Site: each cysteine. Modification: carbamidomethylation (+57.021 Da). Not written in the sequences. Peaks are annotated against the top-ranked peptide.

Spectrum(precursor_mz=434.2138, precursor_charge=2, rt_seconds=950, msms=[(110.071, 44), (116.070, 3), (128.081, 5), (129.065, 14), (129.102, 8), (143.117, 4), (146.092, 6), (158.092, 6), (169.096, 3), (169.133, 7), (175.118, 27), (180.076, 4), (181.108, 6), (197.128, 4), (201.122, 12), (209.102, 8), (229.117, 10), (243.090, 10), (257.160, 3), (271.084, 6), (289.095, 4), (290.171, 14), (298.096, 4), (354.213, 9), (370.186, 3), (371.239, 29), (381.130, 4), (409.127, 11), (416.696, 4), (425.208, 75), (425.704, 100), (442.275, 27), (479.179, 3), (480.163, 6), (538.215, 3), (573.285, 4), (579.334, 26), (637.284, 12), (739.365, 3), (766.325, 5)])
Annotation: 110.071 -> imm. H, 158.092 -> y1-NH3, 169.096 -> internal AP, 169.133 -> internal PV-CO, 175.118 -> y1, 181.108 -> internal HA-CO, 197.128 -> internal PV, 209.102 -> internal HA, 257.160 -> y2-NH3, 271.084 -> b2-H2O, 289.095 -> b2, 290.171 -> y5²⁺, 298.096 -> internal CH, 354.213 -> y3-NH3, 370.186 -> y6²⁺, 371.239 -> y3, 409.127 -> b3-NH3, 425.208 -> precursor-H2O²⁺, 425.704 -> precursor-NH3²⁺, 442.275 -> y4, 479.179 -> b4-H2O, 480.163 -> b4-NH3, 579.334 -> y5, 739.365 -> y6
Likeliest peptide: QCHAPVR - 99%
Precursor error: -5.8 ppm
Cleavages seen: 5 of 6
Protein match: Bromodomain-containing protein 7 (BRD7, Q9NPI1)
Protein positions: 106-112
Residues the ladder does not order: P5-V6

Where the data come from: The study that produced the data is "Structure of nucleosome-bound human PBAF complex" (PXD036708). Material from Homo sapiens was analysed. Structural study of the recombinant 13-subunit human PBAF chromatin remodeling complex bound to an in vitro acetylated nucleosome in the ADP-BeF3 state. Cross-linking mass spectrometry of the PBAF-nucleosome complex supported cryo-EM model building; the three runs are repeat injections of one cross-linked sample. PBAF (expressed in Expi293F cells) mixed 1:1 with acetylated nucleosome plus ADP-BeF3, cross-linked with DSS, acetone precipitated, reduced, alkylated, trypsin digested, C18 desalted; EASY-nLC, Q Exactive DDA, pLink2 analysis. Sample conditions: strain: Expi293F; material: purified recombinant PBAF complex bound to acetylated nucleosome; treatment: DSS cross-linking with ADP-BeF3. Protease for the digest: trypsin. Spectra were acquired by HCD fragmentation; the instrument was Q Exactive.